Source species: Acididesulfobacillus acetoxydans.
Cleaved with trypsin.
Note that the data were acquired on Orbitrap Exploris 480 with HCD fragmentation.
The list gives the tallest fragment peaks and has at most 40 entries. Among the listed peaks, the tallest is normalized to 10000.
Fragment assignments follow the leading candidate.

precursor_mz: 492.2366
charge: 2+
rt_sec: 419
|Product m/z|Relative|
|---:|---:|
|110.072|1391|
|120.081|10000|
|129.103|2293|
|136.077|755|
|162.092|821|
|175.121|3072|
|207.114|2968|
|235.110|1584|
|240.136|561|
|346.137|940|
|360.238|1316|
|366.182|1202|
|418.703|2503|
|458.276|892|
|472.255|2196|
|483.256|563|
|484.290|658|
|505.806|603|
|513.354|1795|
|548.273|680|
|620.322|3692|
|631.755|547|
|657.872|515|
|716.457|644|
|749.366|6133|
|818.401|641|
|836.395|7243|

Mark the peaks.
y1 +R 175.121, y3 +GK 360.238, y5 +EM 620.322, y6 +E 749.366, y7 +S 836.395, y7 2+ 418.703, b2 +FS 235.110, y6-H2O 2+ 366.182, a2 207.114, imm(F) 120.081

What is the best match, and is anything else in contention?
FSEEMGKR
Match probability: 0.99
Lower-ranked matches: none

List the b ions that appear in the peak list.
b2.

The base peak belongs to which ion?
Peak m/z 120.081 -> imm(F): the immonium ion of phenylalanine.